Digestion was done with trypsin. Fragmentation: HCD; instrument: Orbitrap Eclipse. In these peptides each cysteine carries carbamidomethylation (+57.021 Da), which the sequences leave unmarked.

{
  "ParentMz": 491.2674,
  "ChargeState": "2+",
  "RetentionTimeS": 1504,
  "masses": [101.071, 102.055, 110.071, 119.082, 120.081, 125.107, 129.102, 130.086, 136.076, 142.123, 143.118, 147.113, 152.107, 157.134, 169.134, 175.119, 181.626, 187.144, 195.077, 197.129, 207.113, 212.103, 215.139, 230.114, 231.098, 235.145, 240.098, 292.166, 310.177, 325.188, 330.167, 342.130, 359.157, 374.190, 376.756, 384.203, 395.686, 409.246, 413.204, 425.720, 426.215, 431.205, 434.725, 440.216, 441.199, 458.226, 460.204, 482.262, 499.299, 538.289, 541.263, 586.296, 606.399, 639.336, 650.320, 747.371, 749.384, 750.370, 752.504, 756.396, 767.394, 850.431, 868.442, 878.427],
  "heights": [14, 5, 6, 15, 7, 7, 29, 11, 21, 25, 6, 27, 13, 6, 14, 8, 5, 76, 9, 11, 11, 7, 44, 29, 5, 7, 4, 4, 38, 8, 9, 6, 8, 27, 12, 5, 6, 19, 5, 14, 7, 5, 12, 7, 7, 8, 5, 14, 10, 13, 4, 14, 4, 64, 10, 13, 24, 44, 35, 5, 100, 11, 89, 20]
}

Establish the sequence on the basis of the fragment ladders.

Charge 2+ and m/z 491.2674 put the neutral mass of the precursor at 980.520 Da.

The y-ion series, read from the C-terminus, with a start of 19.018 (water plus a proton):
y1 147.113: +128.095 = K
y2 310.177: +163.064 = Y
y3 409.246: +99.069 = V
y4 538.289: +129.043 = E
y5 639.336: +101.047 = T
y6 767.394: +128.058 = Q
y7 868.442: +101.048 = T
Going from the last y ion to the whole peptide (MH+): 113.09 = L/I

For the matched peptide, LTQTEVYK, the calculated mass is 980.518 Da. Note that the steps do not separate L from I.

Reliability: near certain
Fragment ions:
mz,ion
101.071,immonium Q
102.055,immonium E
129.102,y1-H2O
130.086,y1-NH3
136.076,immonium Y
147.113,y1
187.144,a2
197.129,b2-H2O
212.103,internal TQ-H2O
215.139,b2
230.114,internal TQ
231.098,internal TE
292.166,y2-H2O
310.177,y2
325.188,b3-H2O
330.167,internal TEV
359.157,internal QTE
384.203,y6 2+
409.246,y3
425.720,y7-H2O 2+
426.215,y7-NH3 2+
434.725,y7 2+
458.226,internal QTEV
460.204,internal TQTE
482.262,parent-H2O 2+
538.289,y4
639.336,y5
749.384,y6-H2O
750.370,y6-NH3
767.394,y6
850.431,y7-H2O
868.442,y7